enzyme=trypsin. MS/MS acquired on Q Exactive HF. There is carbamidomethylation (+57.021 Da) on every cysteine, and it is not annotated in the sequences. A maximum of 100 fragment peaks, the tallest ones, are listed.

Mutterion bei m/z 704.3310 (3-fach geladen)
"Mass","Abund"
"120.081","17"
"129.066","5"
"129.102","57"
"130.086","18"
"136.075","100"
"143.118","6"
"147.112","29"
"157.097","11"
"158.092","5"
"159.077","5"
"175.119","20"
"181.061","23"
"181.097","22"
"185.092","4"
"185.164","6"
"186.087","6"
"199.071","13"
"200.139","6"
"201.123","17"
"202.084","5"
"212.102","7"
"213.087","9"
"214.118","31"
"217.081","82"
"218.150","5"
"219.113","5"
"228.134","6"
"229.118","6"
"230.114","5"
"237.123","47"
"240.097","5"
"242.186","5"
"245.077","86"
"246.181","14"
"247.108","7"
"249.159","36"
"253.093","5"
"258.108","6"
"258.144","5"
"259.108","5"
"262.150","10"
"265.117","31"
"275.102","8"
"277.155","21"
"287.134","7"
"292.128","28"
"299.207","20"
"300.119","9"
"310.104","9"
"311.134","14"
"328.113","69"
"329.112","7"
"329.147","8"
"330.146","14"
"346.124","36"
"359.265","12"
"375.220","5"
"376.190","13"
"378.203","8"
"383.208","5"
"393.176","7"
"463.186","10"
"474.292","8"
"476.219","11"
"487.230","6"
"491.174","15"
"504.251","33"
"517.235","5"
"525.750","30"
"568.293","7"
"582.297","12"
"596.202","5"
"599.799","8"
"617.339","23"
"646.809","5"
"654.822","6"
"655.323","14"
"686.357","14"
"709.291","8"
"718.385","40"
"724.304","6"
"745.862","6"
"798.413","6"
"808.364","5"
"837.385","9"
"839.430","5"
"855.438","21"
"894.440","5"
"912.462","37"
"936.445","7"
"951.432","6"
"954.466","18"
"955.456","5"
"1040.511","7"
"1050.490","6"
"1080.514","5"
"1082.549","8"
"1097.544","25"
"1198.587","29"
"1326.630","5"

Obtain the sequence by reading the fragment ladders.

The 3+ precursor at m/z 704.3310 corresponds to a neutral mass of 2109.971 Da.

y fragments, read from the C-terminus, starting with one water and one proton (19.018):
y1 175.119: +156.101 = R
y2 262.150: +87.031 = S
y3 376.190: +114.040 = N
y4 504.251: +128.061 = Q
y5 617.339: +113.088 = L/I
y6 718.385: +101.046 = T
y7 855.438: +137.053 = H
y8 912.462: +57.024 = G
y9 1040.511: +128.049 = Q
y10 1097.544: +57.033 = G
y11 1198.587: +101.043 = T
Last y ion to whole peptide (MH+): 912.39 = a stretch that the mass alone does not identify

We read the b series from the N-terminus, starting from a proton (1.007):
b2 245.077: +244.070 = maybe D + E, or M(+15.99) + P; order not shown
b3 346.124: +101.047 = T

Given the precursor mass, the b ion at 346.124 and the y ion at 1198.587 break bonds that are 567.27 apart: a stretch that the mass alone does not identify

That gives (244.070 Da)T(567.27 Da)TGQGHTLQNSR; these steps do not settle the rest. I and L are not distinguished.

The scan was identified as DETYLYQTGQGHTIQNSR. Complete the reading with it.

244.070: DE, 244.070 by calculation
567.27: YLYQ, 567.269 by calculation
The whole peptide comes to 2109.972 Da, against 2109.971 measured.

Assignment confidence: very high
Peaks accounted for: 136.075 = imm(Y), 158.092 = y1-NH3, 159.077 = int(TG), 175.119 = y1, 186.087 = int(GQ), 212.102 = int(QT-H2O), 217.081 = a2, 230.114 = int(QT), 237.123 = int(TY-CO), 245.077 = b2, 247.108 = int(TY-H2O), 249.159 = int(YL-CO), 262.150 = y2, 265.117 = int(TY), 277.155 = int(YL), 287.134 = int(QTG), 292.128 = int(YQ), 328.113 = b3-H2O, 346.124 = b3, 376.190 = y3, 378.203 = int(TYL), 393.176 = int(YQT), 487.230 = y4-NH3, 491.174 = b4-H2O, 504.251 = y4, 599.799 = y11(2+), 617.339 = y5, 654.822 = y12-H2O(2+), 718.385 = y6, 855.438 = y7, 912.462 = y8, 1040.511 = y9, 1080.514 = y10-NH3, 1097.544 = y10, 1198.587 = y11